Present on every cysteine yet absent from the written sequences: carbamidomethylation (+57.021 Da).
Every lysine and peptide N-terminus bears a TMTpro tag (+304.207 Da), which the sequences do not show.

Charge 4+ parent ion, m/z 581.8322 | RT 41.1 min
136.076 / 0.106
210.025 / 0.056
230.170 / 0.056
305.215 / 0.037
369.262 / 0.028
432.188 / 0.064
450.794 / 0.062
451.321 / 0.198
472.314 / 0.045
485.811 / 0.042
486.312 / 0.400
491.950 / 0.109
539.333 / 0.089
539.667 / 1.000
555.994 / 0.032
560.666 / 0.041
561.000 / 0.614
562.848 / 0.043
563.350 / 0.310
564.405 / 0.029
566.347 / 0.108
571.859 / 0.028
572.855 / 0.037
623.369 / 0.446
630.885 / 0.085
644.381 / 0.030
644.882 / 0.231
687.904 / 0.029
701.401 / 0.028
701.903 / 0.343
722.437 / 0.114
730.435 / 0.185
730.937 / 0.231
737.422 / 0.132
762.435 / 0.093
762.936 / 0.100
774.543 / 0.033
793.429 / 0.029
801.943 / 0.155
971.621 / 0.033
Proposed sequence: KYAPGYNAEVGDK [99%]
Modified residues: only the fixed ones | Bond coverage: 11 of 12 | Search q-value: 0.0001 | Protein's organism: Mus musculus | Precursor neutral mass: 2323.300 Da | Stretches of unproven order: P4-G5
Annotation: immonium Y (136.076) | tag ion (305.215) | b1++ (369.262) | internal PGYN (432.188) | b2++ (450.794) | y1 (451.321) | b3++ (486.312) | b5++ (563.350) | y2 (566.347) | y3 (623.369) | b6++ (644.882) | b7++ (701.903) | y4 (722.437) | b8++ (737.422) | b9-NH3++ (793.429) | b9++ (801.943) | b3 (971.621)

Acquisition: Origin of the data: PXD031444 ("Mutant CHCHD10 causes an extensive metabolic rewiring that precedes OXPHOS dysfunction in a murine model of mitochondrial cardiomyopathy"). The sample under study is from Mus musculus. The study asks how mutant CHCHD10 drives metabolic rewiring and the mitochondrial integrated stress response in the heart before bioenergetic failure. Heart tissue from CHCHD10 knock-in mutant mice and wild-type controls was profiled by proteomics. Conditions of this sample: material: heart. The proteins underwent trypsin digestion. Instrument used: Orbitrap Fusion Lumos. Fragmentation used: HCD.